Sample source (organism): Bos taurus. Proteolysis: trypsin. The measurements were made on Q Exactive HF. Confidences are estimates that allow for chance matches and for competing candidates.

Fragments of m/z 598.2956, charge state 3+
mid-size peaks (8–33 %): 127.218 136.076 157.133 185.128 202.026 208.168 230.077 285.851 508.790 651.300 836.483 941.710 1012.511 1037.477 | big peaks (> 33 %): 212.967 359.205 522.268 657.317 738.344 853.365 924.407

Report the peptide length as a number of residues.
Its length is 17 residues.

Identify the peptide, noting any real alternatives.
* NDSLAGVVIADSEYPSR: 0.99

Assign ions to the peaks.
  136.08 immonium Y
  157.13 internal LA-CO
  185.13 internal LA
  230.08 b2
  359.21 y3
  522.27 y4
  651.30 y5
  657.32 b7
  738.34 y6
  853.37 y7
  924.41 y8
  1037.48 y9

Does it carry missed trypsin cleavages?
The peptide contains none.

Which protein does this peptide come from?
Synaptobrevin homolog YKT6 (YKT6, Q3T000), residues 72 to 88.

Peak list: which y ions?
y3, y4, y5, y6, y7, y8 and y9.

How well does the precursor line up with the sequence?
theoretical_mz=598.2952; error=+0.6 ppm.